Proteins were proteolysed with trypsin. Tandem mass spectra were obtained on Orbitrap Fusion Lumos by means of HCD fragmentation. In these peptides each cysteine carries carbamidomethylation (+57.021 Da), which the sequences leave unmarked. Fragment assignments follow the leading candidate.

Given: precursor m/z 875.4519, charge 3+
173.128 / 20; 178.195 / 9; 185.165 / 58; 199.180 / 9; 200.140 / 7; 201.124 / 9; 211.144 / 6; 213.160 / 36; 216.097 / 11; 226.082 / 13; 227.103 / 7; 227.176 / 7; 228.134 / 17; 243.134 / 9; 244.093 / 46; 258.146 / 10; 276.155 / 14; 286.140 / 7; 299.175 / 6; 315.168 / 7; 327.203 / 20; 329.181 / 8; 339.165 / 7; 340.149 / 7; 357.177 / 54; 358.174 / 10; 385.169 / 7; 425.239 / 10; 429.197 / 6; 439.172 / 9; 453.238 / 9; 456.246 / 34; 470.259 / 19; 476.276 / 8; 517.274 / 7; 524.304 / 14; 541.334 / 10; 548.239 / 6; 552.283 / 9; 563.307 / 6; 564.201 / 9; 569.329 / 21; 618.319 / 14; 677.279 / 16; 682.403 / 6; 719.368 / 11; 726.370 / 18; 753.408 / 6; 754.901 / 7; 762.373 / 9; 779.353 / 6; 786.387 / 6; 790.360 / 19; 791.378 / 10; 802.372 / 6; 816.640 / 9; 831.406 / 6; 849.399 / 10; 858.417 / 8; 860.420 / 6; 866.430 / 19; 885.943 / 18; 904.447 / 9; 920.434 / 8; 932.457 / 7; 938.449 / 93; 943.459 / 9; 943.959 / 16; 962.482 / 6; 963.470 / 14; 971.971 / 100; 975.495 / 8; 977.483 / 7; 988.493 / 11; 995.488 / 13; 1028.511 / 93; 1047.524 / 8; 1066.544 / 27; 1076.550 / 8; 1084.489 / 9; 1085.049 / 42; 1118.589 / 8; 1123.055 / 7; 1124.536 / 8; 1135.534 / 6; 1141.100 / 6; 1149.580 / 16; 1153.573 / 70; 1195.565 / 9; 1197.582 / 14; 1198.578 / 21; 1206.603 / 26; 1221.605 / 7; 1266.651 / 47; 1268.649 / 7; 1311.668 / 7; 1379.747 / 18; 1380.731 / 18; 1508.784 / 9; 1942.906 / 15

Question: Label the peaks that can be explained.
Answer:
173.128  int. LS-CO
185.165  a(2)+
199.180  int. LI-CO
200.140  int. LN-CO
201.124  int. LS
213.160  b(2)+
216.097  int. NE-CO
226.082  int. NE-H2O
227.176  int. LI
228.134  int. LN
243.134  int. EL
244.093  int. NE
258.146  y(2)-H2O+
276.155  y(2)+
286.140  int. IGD
327.203  b(3)+
339.165  int. LNE-H2O
357.177  int. LNE
456.246  b(4)+
470.259  int. LNEL
476.276  y(4)+
541.334  a(5)+
563.307  y(5)+
569.329  b(5)+
726.370  y(6)+
754.901  y(13)++
885.943  y(15)++
920.434  y(8)-H2O+
938.449  y(8)+
943.459  y(16)++
943.959  y(16)++ iso1
963.470  y(17)-NH3++
971.971  y(17)++
1028.511  y(18)++
1066.544  y(9)+
1076.550  y(19)-NH3++
1085.049  y(19)++
1149.580  y(20)++
1153.573  y(10)+
1197.582  y(21)-H2O++
1206.603  y(21)++
1266.651  y(11)+
1379.747  y(12)+
1508.784  y(13)+
1942.906  y(17)+

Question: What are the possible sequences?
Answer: VLNELIGDFDELLSKPDYSSIEK, probability 99%

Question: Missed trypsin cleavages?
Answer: Count: 0.